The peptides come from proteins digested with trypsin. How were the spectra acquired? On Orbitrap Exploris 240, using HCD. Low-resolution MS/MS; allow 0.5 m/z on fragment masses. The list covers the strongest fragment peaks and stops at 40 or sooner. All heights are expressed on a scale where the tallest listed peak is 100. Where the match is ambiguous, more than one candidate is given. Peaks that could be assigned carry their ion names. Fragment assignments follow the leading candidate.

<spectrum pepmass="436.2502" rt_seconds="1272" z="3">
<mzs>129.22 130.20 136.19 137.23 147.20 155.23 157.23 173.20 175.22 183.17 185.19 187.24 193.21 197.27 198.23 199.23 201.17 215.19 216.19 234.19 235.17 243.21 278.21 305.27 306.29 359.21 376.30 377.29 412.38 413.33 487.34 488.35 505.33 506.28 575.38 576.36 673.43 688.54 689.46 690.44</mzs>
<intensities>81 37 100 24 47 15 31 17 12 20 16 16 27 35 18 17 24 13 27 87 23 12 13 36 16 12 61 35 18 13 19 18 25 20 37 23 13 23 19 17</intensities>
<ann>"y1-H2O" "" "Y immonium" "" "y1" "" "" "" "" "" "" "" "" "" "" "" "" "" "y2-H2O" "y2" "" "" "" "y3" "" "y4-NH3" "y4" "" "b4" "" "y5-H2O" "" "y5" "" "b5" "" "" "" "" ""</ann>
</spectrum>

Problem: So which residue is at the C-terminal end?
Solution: The residue is lysine (K).

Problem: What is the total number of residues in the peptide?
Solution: A total of 12 residues.

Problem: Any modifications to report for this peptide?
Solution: Modifications to report: none.

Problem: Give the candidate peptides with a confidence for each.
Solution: KILGYNLEAASK (very high)

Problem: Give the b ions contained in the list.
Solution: b4 and b5.

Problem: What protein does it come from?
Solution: Hexamerin 70a (Hex70a, A0A8U0WQF3), residues 387 to 398.

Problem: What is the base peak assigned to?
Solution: m/z 136.19 is due to Y immonium, that is, the immonium ion of tyrosine.

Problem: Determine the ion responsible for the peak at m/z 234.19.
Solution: The signal at m/z 234.19 is annotated y2: the last 2 residues (SK), charge 1+.